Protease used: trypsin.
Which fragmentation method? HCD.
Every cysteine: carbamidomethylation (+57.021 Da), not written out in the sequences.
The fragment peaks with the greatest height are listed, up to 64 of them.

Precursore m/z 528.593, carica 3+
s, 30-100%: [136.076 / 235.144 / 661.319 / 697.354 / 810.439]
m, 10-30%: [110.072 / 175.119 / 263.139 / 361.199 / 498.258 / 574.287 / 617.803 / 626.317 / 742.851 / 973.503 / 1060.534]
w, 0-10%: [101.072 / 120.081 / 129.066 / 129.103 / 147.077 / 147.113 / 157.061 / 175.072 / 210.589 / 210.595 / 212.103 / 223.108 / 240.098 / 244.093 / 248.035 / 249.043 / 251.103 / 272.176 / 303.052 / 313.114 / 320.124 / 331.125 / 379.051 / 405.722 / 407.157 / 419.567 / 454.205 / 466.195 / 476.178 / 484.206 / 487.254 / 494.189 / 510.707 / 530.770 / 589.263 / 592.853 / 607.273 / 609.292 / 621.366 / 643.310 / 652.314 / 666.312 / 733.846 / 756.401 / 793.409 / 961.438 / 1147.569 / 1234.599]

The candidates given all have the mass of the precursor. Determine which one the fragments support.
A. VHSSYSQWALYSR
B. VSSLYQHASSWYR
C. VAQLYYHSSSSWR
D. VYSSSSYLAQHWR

D
Compare the matched b and y ions: 2 for A, 2 for B, 4 for C and 18 for D.

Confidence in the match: 0.99
Fragment ions:
mz,ion
175.119,y1
361.199,y2
498.258,y3
626.317,y4
697.354,y5
810.439,y6
405.722,y6^2
973.503,y7
487.254,y7^2
1060.534,y8
530.770,y8^2
1147.569,y9
574.287,y9^2
1234.599,y10
617.803,y10^2
661.319,y11^2
742.851,y12^2
263.139,b2
609.292,y4-NH3
793.409,y6-NH3
652.314,y11-H2O^2
733.846,y12-H2O^2
235.144,a2
147.077,int SS-CO
157.061,int SS-H2O
175.072,int SS
223.108,int YS-CO
251.103,int YS
101.072,immonium Q
110.072,immonium H
136.076,immonium Y